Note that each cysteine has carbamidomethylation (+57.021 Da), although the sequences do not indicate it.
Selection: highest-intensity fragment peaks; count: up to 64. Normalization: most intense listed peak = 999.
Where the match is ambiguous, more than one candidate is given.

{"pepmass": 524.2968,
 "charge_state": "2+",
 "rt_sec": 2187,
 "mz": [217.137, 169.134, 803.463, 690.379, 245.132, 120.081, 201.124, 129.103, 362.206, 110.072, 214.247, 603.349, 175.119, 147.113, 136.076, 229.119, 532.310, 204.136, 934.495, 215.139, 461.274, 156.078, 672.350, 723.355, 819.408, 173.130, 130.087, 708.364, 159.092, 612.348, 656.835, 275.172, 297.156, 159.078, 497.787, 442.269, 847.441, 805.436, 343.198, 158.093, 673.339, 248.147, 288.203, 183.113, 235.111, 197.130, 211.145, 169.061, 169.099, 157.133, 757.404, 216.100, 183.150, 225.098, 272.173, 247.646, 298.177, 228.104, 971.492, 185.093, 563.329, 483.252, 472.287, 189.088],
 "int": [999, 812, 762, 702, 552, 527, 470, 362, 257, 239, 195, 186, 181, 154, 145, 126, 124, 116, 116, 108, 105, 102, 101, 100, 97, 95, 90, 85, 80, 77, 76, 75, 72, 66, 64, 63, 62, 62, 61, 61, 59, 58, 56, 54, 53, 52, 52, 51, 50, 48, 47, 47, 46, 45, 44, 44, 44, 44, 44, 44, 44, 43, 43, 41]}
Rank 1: LMLSAAVSAGK (prob. 99%)
Mods: none
Calculated mass: 1046.5794 Da
Precursor error: -0.4 ppm
Share of listed intensity explained: 55%
Backbone bonds with an ion: 10 of 10
Protein's organism: Danio rerio
Neutral mass: 1046.579 Da
Explained peaks: 217.137 = a2+, 803.463 = y9+, 690.379 = y8+, 245.132 = b2+, 201.124 = int(LS), 129.103 = y1-H2O+, 362.206 = y4+, 603.349 = y7+, 147.113 = y1+, 532.310 = y6+, 204.136 = y2+, 934.495 = y10+, 461.274 = y5+, 173.130 = int(LS-CO), 130.087 = y1-NH3+, 275.172 = y3+, 159.078 = int(SA), 343.198 = int(LSAA), 183.113 = int(LS-H2O), 216.100 = int(SAG)

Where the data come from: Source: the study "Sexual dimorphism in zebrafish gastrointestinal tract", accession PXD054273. Source species: Danio rerio. Label-free proteomics of the zebrafish gastrointestinal tract to identify proteins underlying sexual dimorphism in digestion, absorption and drug metabolism. Conditions of this sample: material: gastrointestinal tract. Enzymatic digestion was performed using trypsin. The mass spectrometer used was Q Exactive HF, with HCD as the fragmentation method.